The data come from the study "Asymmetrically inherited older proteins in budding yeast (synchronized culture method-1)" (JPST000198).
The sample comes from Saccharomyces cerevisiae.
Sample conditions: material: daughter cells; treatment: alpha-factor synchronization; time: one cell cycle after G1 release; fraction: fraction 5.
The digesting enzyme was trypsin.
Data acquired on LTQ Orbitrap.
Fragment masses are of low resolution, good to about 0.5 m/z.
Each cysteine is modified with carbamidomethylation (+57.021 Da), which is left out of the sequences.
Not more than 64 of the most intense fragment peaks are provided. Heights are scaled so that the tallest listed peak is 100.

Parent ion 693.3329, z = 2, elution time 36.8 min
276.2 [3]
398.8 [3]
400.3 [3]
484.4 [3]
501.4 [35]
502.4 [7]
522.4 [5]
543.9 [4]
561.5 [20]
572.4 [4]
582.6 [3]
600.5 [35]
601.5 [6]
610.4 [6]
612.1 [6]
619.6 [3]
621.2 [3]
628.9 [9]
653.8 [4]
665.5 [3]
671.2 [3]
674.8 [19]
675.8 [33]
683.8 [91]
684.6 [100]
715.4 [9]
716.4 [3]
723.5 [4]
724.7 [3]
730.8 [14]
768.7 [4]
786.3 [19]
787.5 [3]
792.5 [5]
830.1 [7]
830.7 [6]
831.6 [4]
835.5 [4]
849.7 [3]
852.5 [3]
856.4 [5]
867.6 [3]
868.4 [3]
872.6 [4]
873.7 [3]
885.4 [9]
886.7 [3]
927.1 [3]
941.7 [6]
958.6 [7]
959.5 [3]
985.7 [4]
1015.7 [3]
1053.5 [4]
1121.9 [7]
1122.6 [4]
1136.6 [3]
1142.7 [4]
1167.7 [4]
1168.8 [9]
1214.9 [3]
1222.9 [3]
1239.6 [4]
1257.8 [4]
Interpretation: YTYQDDVPKEK (0.99)
Modifications: none
Calculated monoisotopic mass: 1384.6511 Da
Bond coverage: 7 of 10
Organism: Saccharomyces cerevisiae
Observed mass: 1384.651 Da
Residues whose order the peaks leave open: Y1-T2, Q4-D5, P8-K9
Identified fragments: 276.2 is y2 | 400.3 is a3 | 484.4 is y4-NH3 | 501.4 is y4 | 502.4 is y4 isotope | 561.5 is y9++ | 600.5 is y5 | 601.5 is y5 isotope | 684.6 is precursor-H2O++ | 715.4 is y6 | 716.4 is y6 isotope | 786.3 is b6 | 787.5 is b6 isotope | 868.4 is b7-NH3 | 885.4 is b7 | 958.6 is y8 | 959.5 is y8 isotope | 1239.6 is b10